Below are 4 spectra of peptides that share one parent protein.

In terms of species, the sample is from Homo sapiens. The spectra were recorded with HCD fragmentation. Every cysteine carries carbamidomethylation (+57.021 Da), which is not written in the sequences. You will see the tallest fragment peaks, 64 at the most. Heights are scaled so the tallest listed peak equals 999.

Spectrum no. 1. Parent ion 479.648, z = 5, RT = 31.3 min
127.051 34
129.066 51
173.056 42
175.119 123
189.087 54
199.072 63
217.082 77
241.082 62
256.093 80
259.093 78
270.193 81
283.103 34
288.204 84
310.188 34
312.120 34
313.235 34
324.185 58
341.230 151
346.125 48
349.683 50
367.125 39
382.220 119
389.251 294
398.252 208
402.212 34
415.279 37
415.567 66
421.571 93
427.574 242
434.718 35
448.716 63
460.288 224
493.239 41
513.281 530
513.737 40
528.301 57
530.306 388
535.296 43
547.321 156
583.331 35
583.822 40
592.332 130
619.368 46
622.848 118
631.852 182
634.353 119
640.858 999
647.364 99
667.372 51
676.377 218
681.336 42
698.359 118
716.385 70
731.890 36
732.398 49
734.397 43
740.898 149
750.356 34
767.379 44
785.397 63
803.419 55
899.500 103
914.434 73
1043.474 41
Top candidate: RLAGDQGSEEAPQRPPASSATLR (confidence 0.99)
Labelled peaks:
127.051 34 unassigned
129.066 51 int AG
173.056 42 int GD
175.119 123 y1
189.087 54 int SE-CO
199.072 63 int SE-H2O
217.082 77 int SE
241.082 62 int EE-H2O
256.093 80 unassigned
259.093 78 int EE
270.193 81 b2
283.103 34 unassigned
288.204 84 y2
310.188 34 unassigned
312.120 34 unassigned
313.235 34 a3
324.185 58 unassigned
341.230 151 b3
346.125 48 int SEE
349.683 50 b7++
367.125 39 unassigned
382.220 119 int PQR
389.251 294 y3
398.252 208 b4
402.212 34 unassigned
415.279 37 unassigned
415.567 66 unassigned
421.571 93 unassigned
427.574 242 y12+++
434.718 35 unassigned
448.716 63 b9-H2O++
460.288 224 y4
493.239 41 unassigned
513.281 530 b5
513.737 40 unassigned
528.301 57 y10++
530.306 388 unassigned
535.296 43 unassigned
547.321 156 y5
583.331 35 y11-H2O++
583.822 40 y11-NH3++
592.332 130 y11++
619.368 46 unassigned
622.848 118 unassigned
631.852 182 y12-H2O++
634.353 119 y6
640.858 999 y12++
647.364 99 int PQRPPA
667.372 51 y13-H2O++
676.377 218 y13++
681.336 42 b7-NH3
698.359 118 b7
716.385 70 unassigned
731.890 36 y14-H2O++
732.398 49 y14-H2O++ isotope
734.397 43 unassigned
740.898 149 y14++
750.356 34 unassigned
767.379 44 b8-H2O
785.397 63 b8
803.419 55 unassigned
899.500 103 y9
914.434 73 b9
1043.474 41 b10

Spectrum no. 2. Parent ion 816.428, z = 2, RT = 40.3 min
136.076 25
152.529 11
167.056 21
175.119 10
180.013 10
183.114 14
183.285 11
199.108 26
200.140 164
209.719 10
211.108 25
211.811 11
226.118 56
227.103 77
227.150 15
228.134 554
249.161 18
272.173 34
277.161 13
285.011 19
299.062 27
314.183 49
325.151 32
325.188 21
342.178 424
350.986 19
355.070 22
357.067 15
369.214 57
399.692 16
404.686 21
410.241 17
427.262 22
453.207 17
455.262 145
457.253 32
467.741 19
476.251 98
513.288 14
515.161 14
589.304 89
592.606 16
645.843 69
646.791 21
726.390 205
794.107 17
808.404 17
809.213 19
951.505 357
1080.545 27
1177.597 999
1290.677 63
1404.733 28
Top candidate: NLNLPEPQPATGQPR (confidence 0.99)
Labelled peaks:
136.076 25 unassigned
152.529 11 unassigned
167.056 21 unassigned
175.119 10 y1
180.013 10 unassigned
183.114 14 unassigned
183.285 11 unassigned
199.108 26 int PE-CO
200.140 164 a2
209.719 10 unassigned
211.108 25 b2-NH3
211.811 11 unassigned
226.118 56 int PQ
227.103 77 int PE
227.150 15 unassigned
228.134 554 b2
249.161 18 unassigned
272.173 34 y2
277.161 13 unassigned
285.011 19 unassigned
299.062 27 unassigned
314.183 49 a3
325.151 32 b3-NH3
325.188 21 int NLP
342.178 424 b3
350.986 19 unassigned
355.070 22 unassigned
357.067 15 unassigned
369.214 57 unassigned
399.692 16 unassigned
404.686 21 unassigned
410.241 17 unassigned
427.262 22 unassigned
453.207 17 unassigned
455.262 145 b4
457.253 32 y4
467.741 19 y9-NH3++
476.251 98 y9++
513.288 14 unassigned
515.161 14 unassigned
589.304 89 y11++
592.606 16 unassigned
645.843 69 y12++
646.791 21 unassigned
726.390 205 y7
794.107 17 unassigned
808.404 17 unassigned
809.213 19 unassigned
951.505 357 y9
1080.545 27 y10
1177.597 999 y11
1290.677 63 y12
1404.733 28 y13

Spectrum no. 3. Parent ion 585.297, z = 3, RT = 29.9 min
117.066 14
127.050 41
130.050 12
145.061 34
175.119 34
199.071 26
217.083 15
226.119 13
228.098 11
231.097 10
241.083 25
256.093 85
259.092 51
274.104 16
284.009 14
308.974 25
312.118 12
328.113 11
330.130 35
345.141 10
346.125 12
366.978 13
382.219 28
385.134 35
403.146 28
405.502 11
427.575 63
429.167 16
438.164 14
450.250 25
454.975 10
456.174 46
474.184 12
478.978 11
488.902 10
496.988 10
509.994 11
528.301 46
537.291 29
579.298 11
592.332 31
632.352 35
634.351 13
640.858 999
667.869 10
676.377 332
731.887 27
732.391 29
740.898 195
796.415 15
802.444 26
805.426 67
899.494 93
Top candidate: GSEEAPQRPPASSATLR (confidence 0.90)
Labelled peaks:
117.066 14 a2
127.050 41 b2-H2O
130.050 12 unassigned
145.061 34 b2
175.119 34 y1
199.071 26 int SE-H2O
217.083 15 int SE
226.119 13 int PQ
228.098 11 unassigned
231.097 10 int EE-CO
241.083 25 int EE-H2O
256.093 85 b3-H2O
259.092 51 int EE
274.104 16 b3
284.009 14 unassigned
308.974 25 unassigned
312.118 12 int EEA-H2O
328.113 11 int SEE-H2O
330.130 35 int EEA
345.141 10 unassigned
346.125 12 int SEE
366.978 13 unassigned
382.219 28 int PQR
385.134 35 b4-H2O
403.146 28 b4
405.502 11 unassigned
427.575 63 unassigned
429.167 16 unassigned
438.164 14 unassigned
450.250 25 y9++
454.975 10 unassigned
456.174 46 b5-H2O
474.184 12 b5
478.978 11 unassigned
488.902 10 unassigned
496.988 10 unassigned
509.994 11 unassigned
528.301 46 y10++
537.291 29 unassigned
579.298 11 prec-H2O+++
592.332 31 y11++
632.352 35 unassigned
634.351 13 y6
640.858 999 y12++
667.869 10 y13-NH3++
676.377 332 y13++
731.887 27 y14-H2O++
732.391 29 y14-NH3++
740.898 195 y14++
796.415 15 y15-H2O++
802.444 26 y8
805.426 67 y15++
899.494 93 y9

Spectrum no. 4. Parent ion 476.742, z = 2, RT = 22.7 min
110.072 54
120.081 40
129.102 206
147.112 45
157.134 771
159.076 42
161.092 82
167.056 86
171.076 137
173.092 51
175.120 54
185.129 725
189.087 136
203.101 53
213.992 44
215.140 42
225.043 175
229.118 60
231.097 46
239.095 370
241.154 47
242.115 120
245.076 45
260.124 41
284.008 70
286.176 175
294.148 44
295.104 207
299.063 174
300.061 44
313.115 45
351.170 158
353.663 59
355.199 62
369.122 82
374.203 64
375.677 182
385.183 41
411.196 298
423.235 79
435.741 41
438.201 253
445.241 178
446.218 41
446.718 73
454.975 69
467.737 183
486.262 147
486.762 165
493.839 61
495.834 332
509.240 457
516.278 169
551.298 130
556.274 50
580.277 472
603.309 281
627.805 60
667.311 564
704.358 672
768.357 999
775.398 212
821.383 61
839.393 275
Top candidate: LATSAASGM[+15.9949]K (confidence 0.99)
Labelled peaks:
110.072 54 unassigned
120.081 40 unassigned
129.102 206 y1-H2O
147.112 45 y1
157.134 771 a2
159.076 42 int SA
161.092 82 int TS-CO
167.056 86 unassigned
171.076 137 int TS-H2O
173.092 51 int AT
175.120 54 unassigned
185.129 725 b2
189.087 136 int TS
203.101 53 unassigned
213.992 44 unassigned
215.140 42 unassigned
225.043 175 unassigned
229.118 60 unassigned
231.097 46 unassigned
239.095 370 unassigned
241.154 47 unassigned
242.115 120 int ATS-H2O
245.076 45 unassigned
260.124 41 int ATS
284.008 70 unassigned
286.176 175 b3
294.148 44 y2
295.104 207 unassigned
299.063 174 unassigned
300.061 44 unassigned
313.115 45 unassigned
351.170 158 y3
353.663 59 unassigned
355.199 62 b4-H2O
369.122 82 unassigned
374.203 64 y4-CH4SO
375.677 182 y8-H2O++
385.183 41 unassigned
411.196 298 y9-H2O++
423.235 79 unassigned
435.741 41 unassigned
438.201 253 y4
445.241 178 y5-CH4SO
446.218 41 unassigned
446.718 73 unassigned
454.975 69 unassigned
467.737 183 prec-H2O++
486.262 147 unassigned
486.762 165 unassigned
493.839 61 unassigned
495.834 332 unassigned
509.240 457 y5
516.278 169 y6-CH4SO
551.298 130 unassigned
556.274 50 unassigned
580.277 472 y6
603.309 281 y7-CH4SO
627.805 60 unassigned
667.311 564 y7
704.358 672 y8-CH4SO
768.357 999 y8
775.398 212 y9-CH4SO
821.383 61 y9-H2O
839.393 275 y9

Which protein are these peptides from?
Protocadherin-12 (PCDH12, Q9NPG4).

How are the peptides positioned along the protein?
NLNLPEPQPATGQPR (862-876), RLAGDQGSEEAPQRPPASSATLR (889-911), GSEEAPQRPPASSATLR (895-911), LATSAASGMK (1150-1159).

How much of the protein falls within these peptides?
Together they cover 48 out of 1184 residues (4%).